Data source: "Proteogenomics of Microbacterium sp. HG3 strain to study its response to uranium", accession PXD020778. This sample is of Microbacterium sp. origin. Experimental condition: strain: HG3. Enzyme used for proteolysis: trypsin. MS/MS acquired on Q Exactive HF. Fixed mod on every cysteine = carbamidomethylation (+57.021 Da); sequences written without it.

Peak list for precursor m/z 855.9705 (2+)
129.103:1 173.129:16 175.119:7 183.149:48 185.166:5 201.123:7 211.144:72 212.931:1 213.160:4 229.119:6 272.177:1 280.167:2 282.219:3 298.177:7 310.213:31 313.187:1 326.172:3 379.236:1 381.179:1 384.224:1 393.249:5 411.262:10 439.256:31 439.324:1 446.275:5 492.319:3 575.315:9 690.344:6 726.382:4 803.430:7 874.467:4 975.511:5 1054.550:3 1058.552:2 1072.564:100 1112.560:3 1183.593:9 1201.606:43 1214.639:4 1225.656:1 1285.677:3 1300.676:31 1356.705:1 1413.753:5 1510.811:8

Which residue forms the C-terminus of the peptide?
Arginine, R.

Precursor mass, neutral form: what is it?
1709.926 Da [(m/z − 1.00728) × 2].

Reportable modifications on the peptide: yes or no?
Modifications to report: none.

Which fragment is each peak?
175.119 y1 | 446.275 y4 | 575.315 y5 | 690.344 y6 | 803.430 y7 | 874.467 y8 | 975.511 y9 | 1072.564 y10 | 1201.606 y11 | 1300.676 y12 | 1413.753 y13 | 1510.811 y14 | 201.123 b2 | 298.177 b3 | 411.262 b4 | 1054.550 y10-18 | 1183.593 y11-18 | 280.167 b3-18 | 393.249 b4-18 | 492.319 b5-18 | 173.129 a2 | 183.149 internal-IP-28 | 185.166 internal-LV-28 | 211.144 internal-IP | 213.160 internal-LV | 229.119 internal-VE | 310.213 internal-PLV | 326.172 internal-VEP | 439.256 internal-PLVE

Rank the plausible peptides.
SIPLVEPTALDEGTLR (confident, 98%)

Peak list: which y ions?
y1, y4, y5, y6, y7, y8, y9, y10, y11, y12, y13 and y14.

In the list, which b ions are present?
b2, b3 and b4.

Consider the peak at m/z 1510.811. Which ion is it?
Assignment for m/z 1510.811: y14, i.e. the last 14 residues (PLVEPTALDEGTLR), charge 1+.

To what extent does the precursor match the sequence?
Taking 855.9673 as the calculated m/z, the error equals +3.8 ppm.